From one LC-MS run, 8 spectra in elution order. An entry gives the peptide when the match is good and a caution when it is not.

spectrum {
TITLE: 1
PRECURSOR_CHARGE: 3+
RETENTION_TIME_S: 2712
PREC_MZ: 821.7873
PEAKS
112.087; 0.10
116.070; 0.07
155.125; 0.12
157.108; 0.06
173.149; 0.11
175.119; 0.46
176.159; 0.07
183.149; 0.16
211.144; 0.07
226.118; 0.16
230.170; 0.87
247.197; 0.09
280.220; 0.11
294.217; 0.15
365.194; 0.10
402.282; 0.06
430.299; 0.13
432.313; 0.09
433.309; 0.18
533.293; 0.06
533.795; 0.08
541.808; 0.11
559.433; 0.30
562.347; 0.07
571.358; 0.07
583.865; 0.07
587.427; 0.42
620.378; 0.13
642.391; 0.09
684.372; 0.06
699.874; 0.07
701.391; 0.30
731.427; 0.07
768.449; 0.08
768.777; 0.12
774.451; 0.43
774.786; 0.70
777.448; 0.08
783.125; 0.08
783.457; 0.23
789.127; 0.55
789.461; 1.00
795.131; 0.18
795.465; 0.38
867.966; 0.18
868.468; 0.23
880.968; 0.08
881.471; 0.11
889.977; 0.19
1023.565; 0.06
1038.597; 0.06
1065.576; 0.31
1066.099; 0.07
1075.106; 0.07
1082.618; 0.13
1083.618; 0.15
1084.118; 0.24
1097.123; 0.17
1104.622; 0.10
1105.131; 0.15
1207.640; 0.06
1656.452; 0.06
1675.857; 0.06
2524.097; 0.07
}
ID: (+229.16)-K(+229.16)PLTS(+79.97)SSAAPQRPISTQR
P(correct): 50%
Could also be: (+229.16)-K(+229.16)PLT(+79.97)SSSAAPQRPISTQR [35%]
Fragment ions, assuming the first:
m/z 112.09: imm(R-NH3)
m/z 157.11: y1-H2O
m/z 175.12: y1
m/z 230.17: whole tag
m/z 294.22: b1²⁺
m/z 533.29: y9-NH3²⁺
m/z 533.80: y9-NH3²⁺ iso1
m/z 541.81: y9²⁺
m/z 559.43: a1
m/z 571.36: b7-H3PO4²⁺
m/z 587.43: b1
m/z 642.39: b9-H3PO4²⁺
m/z 684.37: y6-NH3
m/z 699.87: y13²⁺
m/z 701.39: y6
m/z 789.13: precursor-H3PO4³⁺
m/z 789.46: precursor-H3PO4³⁺ iso1
m/z 889.98: y17-H3PO4²⁺
m/z 1065.58: y9-NH3
m/z 1207.64: y11-NH3

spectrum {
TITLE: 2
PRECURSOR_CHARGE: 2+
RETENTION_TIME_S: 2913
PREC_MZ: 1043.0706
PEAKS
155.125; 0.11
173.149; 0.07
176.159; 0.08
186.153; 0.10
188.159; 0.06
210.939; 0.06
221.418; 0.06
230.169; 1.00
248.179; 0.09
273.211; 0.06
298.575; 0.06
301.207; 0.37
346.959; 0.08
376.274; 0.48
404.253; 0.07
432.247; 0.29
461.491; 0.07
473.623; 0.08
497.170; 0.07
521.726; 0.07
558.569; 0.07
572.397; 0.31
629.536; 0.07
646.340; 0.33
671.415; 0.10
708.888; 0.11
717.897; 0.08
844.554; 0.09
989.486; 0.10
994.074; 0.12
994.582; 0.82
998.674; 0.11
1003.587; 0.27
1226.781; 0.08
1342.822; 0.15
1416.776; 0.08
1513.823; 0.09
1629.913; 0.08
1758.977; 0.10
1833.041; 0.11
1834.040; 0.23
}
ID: (+229.16)-AMVDSQQK(+229.16)S(+79.97)PVK(+229.16)
P(correct): 99%
Bonds covered: 6 of 11
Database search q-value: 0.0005
Fragment ions:
m/z 230.17: whole tag
m/z 273.21: a1
m/z 301.21: b1
m/z 376.27: y1
m/z 404.25: a2
m/z 432.25: b2
m/z 572.40: y3
m/z 646.34: b4
m/z 671.42: y8-H3PO4²⁺
m/z 989.49: b7
m/z 994.07: precursor-H3PO4²⁺
m/z 998.67: y5-H3PO4

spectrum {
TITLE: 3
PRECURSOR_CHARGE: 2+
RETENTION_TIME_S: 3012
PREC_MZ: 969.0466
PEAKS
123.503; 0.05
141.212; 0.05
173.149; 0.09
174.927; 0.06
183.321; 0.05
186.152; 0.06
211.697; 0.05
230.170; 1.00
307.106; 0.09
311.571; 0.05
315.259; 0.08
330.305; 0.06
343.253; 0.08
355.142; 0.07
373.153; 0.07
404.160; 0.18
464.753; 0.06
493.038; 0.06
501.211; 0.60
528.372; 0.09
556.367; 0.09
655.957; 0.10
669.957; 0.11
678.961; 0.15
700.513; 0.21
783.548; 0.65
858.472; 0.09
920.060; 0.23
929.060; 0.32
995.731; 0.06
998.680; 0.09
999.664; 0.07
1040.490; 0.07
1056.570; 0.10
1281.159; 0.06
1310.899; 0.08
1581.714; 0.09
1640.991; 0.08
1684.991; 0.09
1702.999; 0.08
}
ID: (+229.16)-LK(+229.16)T(+79.97)PTK(+229.16)PPC(+57.02)Q
P(correct): 99%
Bonds covered: 7 of 9
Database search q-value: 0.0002
Fragment ions:
m/z 230.17: whole tag
m/z 307.11: y2
m/z 315.26: a1
m/z 343.25: b1
m/z 355.14: internal PPC(+57.02)
m/z 404.16: y3
m/z 501.21: y4
m/z 556.37: internal PTK(+229.16)
m/z 669.96: b6-H3PO4²⁺
m/z 700.51: b2
m/z 783.55: b3-H3PO4
m/z 858.47: y5
m/z 920.06: precursor-H3PO4²⁺
m/z 1056.57: y7

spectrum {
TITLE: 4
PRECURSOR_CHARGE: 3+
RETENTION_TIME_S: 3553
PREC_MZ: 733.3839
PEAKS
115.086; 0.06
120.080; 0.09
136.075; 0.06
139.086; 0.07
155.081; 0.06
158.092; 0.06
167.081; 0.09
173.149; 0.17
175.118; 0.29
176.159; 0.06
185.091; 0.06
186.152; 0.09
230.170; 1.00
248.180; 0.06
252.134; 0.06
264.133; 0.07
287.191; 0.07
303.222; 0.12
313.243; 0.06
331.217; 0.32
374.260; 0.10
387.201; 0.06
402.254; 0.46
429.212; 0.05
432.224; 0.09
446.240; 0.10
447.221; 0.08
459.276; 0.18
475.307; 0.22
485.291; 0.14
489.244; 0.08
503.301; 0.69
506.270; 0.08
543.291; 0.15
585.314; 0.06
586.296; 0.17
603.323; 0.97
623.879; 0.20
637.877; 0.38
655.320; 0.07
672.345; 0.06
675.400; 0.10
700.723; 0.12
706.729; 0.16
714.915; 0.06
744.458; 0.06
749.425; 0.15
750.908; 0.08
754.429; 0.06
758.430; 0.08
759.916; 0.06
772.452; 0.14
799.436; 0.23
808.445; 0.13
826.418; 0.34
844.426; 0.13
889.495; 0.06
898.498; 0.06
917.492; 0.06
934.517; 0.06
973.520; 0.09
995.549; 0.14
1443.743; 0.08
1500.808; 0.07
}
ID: (+229.16)-TATPPGYK(+229.16)PGS(+79.97)PPSFR
P(correct): 99%
Bonds covered: 10 of 15
Fragment ions:
m/z 120.08: imm(F)
m/z 136.08: imm(Y)
m/z 155.08: internal PG
m/z 158.09: y1-NH3
m/z 167.08: internal PS-H2O
m/z 175.12: y1
m/z 185.09: internal PS
m/z 230.17: whole tag
m/z 252.13: internal PPG
m/z 303.22: a1
m/z 331.22: b1
m/z 374.26: a2
m/z 402.25: b2
m/z 429.21: internal PPSF
m/z 475.31: a3
m/z 485.29: b3-H2O
m/z 489.24: y4-NH3
m/z 503.30: b3
m/z 506.27: y4
m/z 585.31: y5-H2O
m/z 586.30: y5-NH3
m/z 603.32: y5
m/z 637.88: b8²⁺
m/z 672.35: y6-H3PO4
m/z 675.40: internal PGYK(+229.16)
m/z 700.72: precursor-H3PO4³⁺
m/z 714.92: b10²⁺
m/z 749.43: b11-H3PO4²⁺
m/z 750.91: y12-H3PO4²⁺
m/z 754.43: b6
m/z 772.45: internal PPGYK(+229.16)
m/z 799.44: y13-H3PO4²⁺
m/z 826.42: y8-H3PO4
m/z 889.50: a7
m/z 917.49: b7
m/z 1500.81: y12-H3PO4

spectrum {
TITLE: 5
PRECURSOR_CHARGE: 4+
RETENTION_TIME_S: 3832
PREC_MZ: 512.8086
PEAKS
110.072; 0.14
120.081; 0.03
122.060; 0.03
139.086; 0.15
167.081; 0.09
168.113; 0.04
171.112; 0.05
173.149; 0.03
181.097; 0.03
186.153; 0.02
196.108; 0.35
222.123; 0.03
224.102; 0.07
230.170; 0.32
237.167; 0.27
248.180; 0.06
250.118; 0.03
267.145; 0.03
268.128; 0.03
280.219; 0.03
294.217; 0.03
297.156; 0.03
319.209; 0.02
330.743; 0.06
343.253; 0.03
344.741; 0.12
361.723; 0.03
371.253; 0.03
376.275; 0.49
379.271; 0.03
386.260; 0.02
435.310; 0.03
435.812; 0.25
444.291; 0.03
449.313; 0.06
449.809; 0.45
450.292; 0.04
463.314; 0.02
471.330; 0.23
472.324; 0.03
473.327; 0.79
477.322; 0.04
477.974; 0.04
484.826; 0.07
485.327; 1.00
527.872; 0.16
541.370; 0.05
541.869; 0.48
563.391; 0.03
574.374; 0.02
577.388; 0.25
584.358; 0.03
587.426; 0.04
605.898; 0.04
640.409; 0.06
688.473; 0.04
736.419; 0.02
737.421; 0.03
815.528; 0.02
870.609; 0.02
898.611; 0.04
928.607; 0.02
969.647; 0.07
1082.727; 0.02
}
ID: (+229.16)-K(+229.16)TPLALAGS(+79.97)PTPK(+229.16)
P(correct): 99%
Bonds covered: 10 of 12
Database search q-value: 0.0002
Fragment ions:
m/z 230.17: whole tag
m/z 237.17: y2²⁺
m/z 294.22: b1²⁺
m/z 344.74: b2²⁺
m/z 376.28: y1
m/z 449.81: b4²⁺
m/z 473.33: y2
m/z 485.33: b5²⁺
m/z 541.87: b6²⁺
m/z 574.37: y3
m/z 577.39: b7²⁺
m/z 587.43: b1
m/z 605.90: b8²⁺
m/z 640.41: b9-H3PO4²⁺
m/z 688.47: b2
m/z 870.61: a4
m/z 898.61: b4
m/z 969.65: b5
m/z 1082.73: b6

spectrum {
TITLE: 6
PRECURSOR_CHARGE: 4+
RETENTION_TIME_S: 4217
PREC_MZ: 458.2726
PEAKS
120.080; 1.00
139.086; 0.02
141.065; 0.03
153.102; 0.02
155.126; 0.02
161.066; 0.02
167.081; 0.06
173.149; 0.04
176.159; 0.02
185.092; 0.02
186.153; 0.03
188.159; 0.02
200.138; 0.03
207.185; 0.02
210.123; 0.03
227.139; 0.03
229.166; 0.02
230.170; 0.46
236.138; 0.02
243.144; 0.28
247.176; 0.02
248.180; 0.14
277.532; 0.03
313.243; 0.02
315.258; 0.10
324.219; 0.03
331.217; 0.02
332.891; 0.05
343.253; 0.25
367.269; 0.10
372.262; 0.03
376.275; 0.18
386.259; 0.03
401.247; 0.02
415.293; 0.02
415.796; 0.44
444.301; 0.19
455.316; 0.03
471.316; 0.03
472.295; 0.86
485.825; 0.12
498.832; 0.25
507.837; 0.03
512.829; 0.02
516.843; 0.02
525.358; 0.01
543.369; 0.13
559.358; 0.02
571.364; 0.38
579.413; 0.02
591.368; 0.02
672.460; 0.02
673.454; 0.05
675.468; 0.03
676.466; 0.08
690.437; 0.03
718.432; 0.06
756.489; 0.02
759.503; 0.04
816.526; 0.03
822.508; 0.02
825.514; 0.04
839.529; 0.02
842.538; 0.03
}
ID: (+229.16)-LEVFTT(+79.97)PK(+229.16)K(+229.16)
P(correct): 80%
Could also be: (+229.16)-LEVFT(+79.97)TPK(+229.16)K(+229.16) [20%]
Fragment ions, assuming the first:
m/z 120.08: imm(F)
m/z 230.17: whole tag
m/z 277.53: y3³⁺
m/z 315.26: a1
m/z 343.25: b1
m/z 367.27: y2²⁺
m/z 376.28: y1
m/z 415.80: y3²⁺
m/z 444.30: a2
m/z 455.32: internal PK(+229.16)
m/z 472.30: b2
m/z 507.84: y5-H3PO4²⁺
m/z 543.37: a3
m/z 571.36: b3
m/z 690.44: a4
m/z 718.43: b4

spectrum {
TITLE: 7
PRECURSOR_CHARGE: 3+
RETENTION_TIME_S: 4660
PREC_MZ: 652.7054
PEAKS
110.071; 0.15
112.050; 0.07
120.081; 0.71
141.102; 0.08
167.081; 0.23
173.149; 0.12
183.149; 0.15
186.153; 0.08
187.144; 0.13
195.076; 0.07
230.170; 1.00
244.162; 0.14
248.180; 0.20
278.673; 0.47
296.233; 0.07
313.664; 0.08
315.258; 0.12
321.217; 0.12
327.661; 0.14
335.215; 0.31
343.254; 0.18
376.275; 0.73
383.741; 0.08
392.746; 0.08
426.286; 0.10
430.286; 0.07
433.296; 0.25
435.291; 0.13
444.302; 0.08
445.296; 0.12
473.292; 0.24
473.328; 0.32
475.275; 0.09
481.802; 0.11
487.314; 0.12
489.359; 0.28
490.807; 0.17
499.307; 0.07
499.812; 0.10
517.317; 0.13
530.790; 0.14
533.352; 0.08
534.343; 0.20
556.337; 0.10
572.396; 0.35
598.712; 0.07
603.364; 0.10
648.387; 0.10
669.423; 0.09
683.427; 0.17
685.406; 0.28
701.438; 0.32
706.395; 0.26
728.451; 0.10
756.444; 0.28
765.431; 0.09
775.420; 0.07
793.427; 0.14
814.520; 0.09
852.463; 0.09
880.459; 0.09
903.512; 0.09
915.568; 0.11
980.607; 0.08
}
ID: (+229.16)-TRS(+79.97)LPITIEM(+15.99)LK(+229.16)
P(correct): 99%
Bonds covered: 5 of 11
Fragment ions:
m/z 230.17: whole tag
m/z 244.16: b2²⁺
m/z 278.67: b3-H3PO4²⁺
m/z 327.66: b3²⁺
m/z 335.22: b4-H3PO4²⁺
m/z 376.28: y1
m/z 383.74: b5-H3PO4²⁺
m/z 487.31: b2
m/z 489.36: y2
m/z 490.81: b7-H3PO4²⁺
m/z 530.79: b7-H2O²⁺
m/z 556.34: b3-H3PO4
m/z 572.40: y3-CH4SO
m/z 669.42: b4-H3PO4
m/z 701.44: y4-CH4SO
m/z 765.43: y4
m/z 814.52: y5-CH4SO
m/z 915.57: y6-CH4SO
m/z 980.61: b7-H3PO4

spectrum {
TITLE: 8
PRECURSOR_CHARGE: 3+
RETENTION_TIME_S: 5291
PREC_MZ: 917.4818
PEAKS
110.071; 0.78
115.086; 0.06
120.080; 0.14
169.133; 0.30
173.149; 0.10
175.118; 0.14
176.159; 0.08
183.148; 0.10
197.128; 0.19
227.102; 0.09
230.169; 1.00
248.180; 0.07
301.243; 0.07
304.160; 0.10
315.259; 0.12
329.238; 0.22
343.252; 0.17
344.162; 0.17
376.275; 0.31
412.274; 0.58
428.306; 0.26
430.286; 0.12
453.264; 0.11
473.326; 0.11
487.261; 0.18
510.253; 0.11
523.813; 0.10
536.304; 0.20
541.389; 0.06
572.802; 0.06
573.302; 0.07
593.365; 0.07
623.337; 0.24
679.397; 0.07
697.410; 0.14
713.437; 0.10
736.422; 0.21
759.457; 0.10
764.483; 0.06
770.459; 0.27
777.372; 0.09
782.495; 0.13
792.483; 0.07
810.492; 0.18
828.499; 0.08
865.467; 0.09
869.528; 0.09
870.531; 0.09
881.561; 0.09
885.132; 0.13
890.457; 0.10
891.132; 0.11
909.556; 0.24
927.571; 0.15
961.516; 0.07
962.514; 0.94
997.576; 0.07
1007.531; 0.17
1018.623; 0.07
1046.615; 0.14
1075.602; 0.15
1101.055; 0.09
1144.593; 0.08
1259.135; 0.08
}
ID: (+229.16)-LS(+79.97)PTSLVHPVM(+15.99)STLPELSC(+57.02)K(+229.16)
P(correct): 90%
Could also be: (+229.16)-LSPT(+79.97)SLVHPVM(+15.99)STLPELSC(+57.02)K(+229.16) [5%]
Bonds covered: 11 of 19
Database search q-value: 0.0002
Fragment ions, assuming the first:
m/z 110.07: imm(H)
m/z 169.13: internal PV-CO
m/z 197.13: internal PV
m/z 227.10: internal PE
m/z 230.17: whole tag
m/z 315.26: a1
m/z 343.25: b1
m/z 344.16: internal PVM(+15.99)
m/z 376.28: y1
m/z 412.27: b2-H3PO4
m/z 510.25: b2
m/z 523.81: b8-H3PO4²⁺
m/z 536.30: y2
m/z 572.80: b8²⁺
m/z 573.30: b8²⁺ iso1
m/z 623.34: y3
m/z 697.41: b5-H3PO4
m/z 736.42: y4
m/z 777.37: b5-H2O
m/z 810.49: b6-H3PO4
m/z 865.47: y5
m/z 890.46: b6-H2O
m/z 909.56: b7-H3PO4
m/z 962.51: y6
m/z 1007.53: b7
m/z 1046.62: b8-H3PO4
m/z 1075.60: y7
m/z 1144.59: b8

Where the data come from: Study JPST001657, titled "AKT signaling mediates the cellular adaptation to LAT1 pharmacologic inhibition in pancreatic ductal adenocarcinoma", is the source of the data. Origin (species): Homo sapiens. The study asks how pancreatic cancer cells adapt to pharmacologic inhibition of the amino acid transporter LAT1. MIA PaCa-2 cells were treated with the LAT1 inhibitor JPH203, and a second experiment combined it with the AKT inhibitor MK-2206. Each experiment is one TMT-multiplexed set: the phosphoproteomics set was enriched by IMAC and run as several fractions, and the combination set was run as two runs. Proteins were subjected to digestion with trypsin. The mass spectrometer was Q Exactive.